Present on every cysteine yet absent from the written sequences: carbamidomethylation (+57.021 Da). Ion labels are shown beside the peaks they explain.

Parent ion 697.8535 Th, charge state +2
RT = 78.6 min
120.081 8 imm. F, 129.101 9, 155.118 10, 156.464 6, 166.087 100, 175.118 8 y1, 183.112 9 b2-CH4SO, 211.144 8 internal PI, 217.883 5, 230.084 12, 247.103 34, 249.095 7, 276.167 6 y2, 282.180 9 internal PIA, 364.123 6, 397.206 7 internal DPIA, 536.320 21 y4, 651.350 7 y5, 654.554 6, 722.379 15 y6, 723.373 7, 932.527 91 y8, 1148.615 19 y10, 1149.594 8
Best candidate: VM[Oxidation]TDPIADFLTR (confidence 0.99)
PTMs: oxidation on M2; Theoretical neutral mass: 1393.6912 Da; Error: +0.9 ppm; Cleavages seen: 7 of 11; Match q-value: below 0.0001; Protein match: Small ribosomal subunit protein uS8 (rpsH, P66632); Neutral mass: 1393.692 Da; Order not shown by the fragments: V1-M2, T3-D4, P5-I6, F9-L10

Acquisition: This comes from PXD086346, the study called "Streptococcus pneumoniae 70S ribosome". Sample origin: Streptococcus pneumoniae TIGR4. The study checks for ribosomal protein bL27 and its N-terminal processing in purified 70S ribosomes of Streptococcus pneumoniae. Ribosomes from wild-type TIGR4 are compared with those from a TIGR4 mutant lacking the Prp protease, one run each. Sample conditions: strain: TIGR4; material: purified 70S ribosome; extract: in-gel trypsin digest, three gel slices. Digest: trypsin. Measurements were performed with Q Exactive HF as the instrument.